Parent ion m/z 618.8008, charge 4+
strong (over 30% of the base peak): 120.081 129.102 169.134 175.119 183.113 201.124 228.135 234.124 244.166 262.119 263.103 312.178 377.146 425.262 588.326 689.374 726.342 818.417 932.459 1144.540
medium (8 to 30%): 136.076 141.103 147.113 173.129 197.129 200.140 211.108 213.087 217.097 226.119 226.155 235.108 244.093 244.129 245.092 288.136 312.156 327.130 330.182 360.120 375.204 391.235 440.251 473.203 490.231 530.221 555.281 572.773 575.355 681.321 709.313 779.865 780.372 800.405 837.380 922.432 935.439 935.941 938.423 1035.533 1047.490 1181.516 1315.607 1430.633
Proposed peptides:
  INFDLPVDKDGNPDNETYLHR - secure, 99%
Chemical formula: C108H162N30O37
Monoisotopic mass: 2471.1717 Da
Precursor mass error: +1.0 ppm
Measured neutral mass: 2471.174 Da
Order not fixed by the main ion series: I1-N2, P6-V7, G11-N12
Peak identities: 175.119 y1 | 312.178 y2 | 425.262 y3 | 588.326 y4 | 689.374 y5 | 818.417 y6 | 932.459 y7 | 1047.490 y8 | 1144.540 y9 | 572.773 y9^2 | 1315.607 y11 | 1430.633 y12 | 779.865 y13^2 | 837.380 y14^2 | 935.439 y16^2 | 228.135 b2 | 375.204 b3 | 490.231 b4 | 800.405 y6-H2O | 211.108 b2-NH3 | 473.203 b4-NH3 | 200.140 a2 | 169.134 PV-CO internal | 197.129 PV internal | 213.087 PD internal | 234.124 NF-CO internal | 235.108 FD-CO internal | 244.093 NE internal | 244.129 DK internal | 262.119 NF internal | 263.103 FD internal | 312.156 PVD internal | 327.130 NPD internal | 377.146 NFD internal | 440.251 PVDK internal | 555.281 PVDKD internal | 120.081 immonium F | 136.076 immonium Y | 780.372 y13^2 isotope | 935.941 y16^2 isotope

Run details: Species: Homo sapiens. The sample: clinical group: histologically normal; time: fetal; material: liver; extract: basic reversed-phase peptide fractionation; method: basic reversed-phase fractionation, LTQ Orbitrap Elite; fraction: 07. MS2 fragmentation method: HCD.